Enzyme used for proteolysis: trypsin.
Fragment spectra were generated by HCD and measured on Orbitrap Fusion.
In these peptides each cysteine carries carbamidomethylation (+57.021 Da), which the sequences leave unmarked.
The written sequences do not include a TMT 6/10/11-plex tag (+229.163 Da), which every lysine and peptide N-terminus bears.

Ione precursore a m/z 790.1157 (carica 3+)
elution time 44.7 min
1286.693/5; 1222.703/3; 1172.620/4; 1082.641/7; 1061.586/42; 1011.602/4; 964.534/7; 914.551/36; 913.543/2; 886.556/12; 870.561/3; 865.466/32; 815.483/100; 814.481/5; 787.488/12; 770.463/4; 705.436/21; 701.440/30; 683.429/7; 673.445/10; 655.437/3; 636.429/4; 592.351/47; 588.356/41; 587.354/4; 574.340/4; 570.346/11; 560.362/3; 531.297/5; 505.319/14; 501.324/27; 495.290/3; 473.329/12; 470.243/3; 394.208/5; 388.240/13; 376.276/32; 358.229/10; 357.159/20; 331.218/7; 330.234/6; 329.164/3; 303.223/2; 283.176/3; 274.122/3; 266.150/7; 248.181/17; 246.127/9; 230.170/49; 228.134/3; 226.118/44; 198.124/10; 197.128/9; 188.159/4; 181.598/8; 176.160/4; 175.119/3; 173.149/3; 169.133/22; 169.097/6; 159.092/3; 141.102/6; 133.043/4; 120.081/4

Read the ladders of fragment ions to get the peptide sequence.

Precursor m/z 790.1157, charge 3+, neutral mass 2367.325 Da.

y ladder as read from the C-terminus, with water plus a proton (19.018) as the base:
y1 376.276: +357.258 = K(+229.16)
y2 505.319: +129.043 = E
y3 592.351: +87.032 = S
y4 705.436: +113.085 = L/I
y5 865.466: +160.030 = C(+57.02)
y6 964.534: +99.068 = V
y7 1061.586: +97.052 = P
y9 1286.693: +225.107 = a gap that fits P + Q (order open)
Difference between MH+ and the last y ion: 1081.64 = a stretch that the mass alone does not identify

We read the b series from the N-terminus, starting from a proton (1.007):
b1 331.218: +330.211 = T with the terminal +229.16
b2 388.240: +57.022 = G
b3 501.324: +113.084 = L/I
b4 588.356: +87.032 = S
b5 701.440: +113.084 = L/I
b6 815.483: +114.043 = N
b7 914.551: +99.068 = V
b8 1011.602: +97.051 = P
b9 1082.641: +71.039 = A

These singly charged ions give only part of the sequence: TGLSLNVPA[225.107 Da]PVCLSEK. L is written for L/I.

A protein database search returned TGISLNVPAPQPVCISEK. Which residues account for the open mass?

The gap of 225.107 is PQ, calculated 225.111.
Total: 2367.324 Da calculated, 2367.325 Da from the precursor.

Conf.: very strong, 99%
Peak labels: 133.043 imm. C(cam), 141.102 internal-PA-CO, 169.097 internal-PA, 169.133 internal-VP-CO, 197.128 internal-VP, 198.124 internal-PQ-CO, 226.118 internal-PQ, 228.134 internal-LN, 230.170 tag ion, 246.127 internal-CI-CO, 266.150 internal-PAP, 274.122 internal-CI, 303.223 a1, 331.218 b1, 357.159 internal-PVC, 376.276 y1, 388.240 b2, 394.208 internal-PAPQ, 470.243 internal-PVCI, 473.329 a3, 501.324 b3, 505.319 y2, 531.297 y7++, 560.362 a4, 570.346 b4-H2O, 574.340 y3-H2O, 588.356 b4, 592.351 y3, 673.445 a5, 683.429 b5-H2O, 701.440 b5, 705.436 y4, 787.488 a6, 815.483 b6, 865.466 y5, 886.556 a7, 914.551 b7, 964.534 y6, 1011.602 b8, 1061.586 y7, 1082.641 b9, 1172.620 y8-NH3, 1286.693 y9